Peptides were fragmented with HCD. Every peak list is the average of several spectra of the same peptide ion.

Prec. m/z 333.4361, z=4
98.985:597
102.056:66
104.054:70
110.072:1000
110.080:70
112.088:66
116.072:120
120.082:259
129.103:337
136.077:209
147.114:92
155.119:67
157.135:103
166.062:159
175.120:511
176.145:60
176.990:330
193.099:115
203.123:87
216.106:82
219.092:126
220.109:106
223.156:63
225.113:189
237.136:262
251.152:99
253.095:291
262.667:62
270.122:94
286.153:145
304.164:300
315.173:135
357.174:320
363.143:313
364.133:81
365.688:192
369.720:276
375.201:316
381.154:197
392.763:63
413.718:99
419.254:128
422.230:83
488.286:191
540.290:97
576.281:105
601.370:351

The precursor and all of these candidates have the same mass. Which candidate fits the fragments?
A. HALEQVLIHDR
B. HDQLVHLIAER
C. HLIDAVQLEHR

B fits best.

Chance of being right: 0.99
Assignments: 175.120 (y1 +R), 304.164 (y2 +E), 375.201 (y3 +A), 488.286 (y4 +I), 601.370 (y5 +L), 369.720 (y6^2+ +H), 419.254 (y7^2+ +V), 253.095 (b2 +HD), 381.154 (b3 +Q), 365.688 (b6^2+ +LVH), 422.230 (b7^2+ +L), 286.153 (y2-H2O), 363.143 (b3-H2O), 576.281 (b5-NH3), 357.174 (b6-NH3^2+), 413.718 (b7-NH3^2+), 223.156 (internal-HL-CO), 237.136 (internal-VH), 251.152 (internal-HL), 102.056 (Imm-E), 110.072 (Imm-H), 112.088 (Imm-R-NH3)